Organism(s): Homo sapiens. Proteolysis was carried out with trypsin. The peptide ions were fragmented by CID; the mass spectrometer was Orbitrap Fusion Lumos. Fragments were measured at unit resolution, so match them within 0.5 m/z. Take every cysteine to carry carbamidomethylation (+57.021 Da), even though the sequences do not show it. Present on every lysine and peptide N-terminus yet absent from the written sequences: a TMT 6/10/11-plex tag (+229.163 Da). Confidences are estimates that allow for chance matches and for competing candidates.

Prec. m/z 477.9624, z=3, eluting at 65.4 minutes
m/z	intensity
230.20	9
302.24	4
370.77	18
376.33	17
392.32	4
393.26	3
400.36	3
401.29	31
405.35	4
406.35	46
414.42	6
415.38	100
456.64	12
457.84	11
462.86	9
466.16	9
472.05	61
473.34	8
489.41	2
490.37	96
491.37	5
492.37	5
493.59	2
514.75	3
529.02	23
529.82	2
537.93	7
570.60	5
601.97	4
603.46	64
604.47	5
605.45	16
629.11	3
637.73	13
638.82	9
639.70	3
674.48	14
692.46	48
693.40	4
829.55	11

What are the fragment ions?
376.33 y1 | 490.37 y2 | 603.46 y3 | 302.24 y3++ | 370.77 y4++ | 414.42 y5++ | 492.37 b2 | 605.45 b3 | 692.46 b4 | 829.55 b5 | 415.38 b5++ | 529.02 b7++ | 473.34 y2-NH3 | 405.35 y5-H2O++ | 674.48 b4-H2O | 406.35 b5-H2O++ | 462.86 b6-H2O++ | 491.37 y2 isotope | 604.47 y3 isotope | 693.40 b4 isotope

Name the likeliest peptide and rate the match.
YVISHLNK (0.99)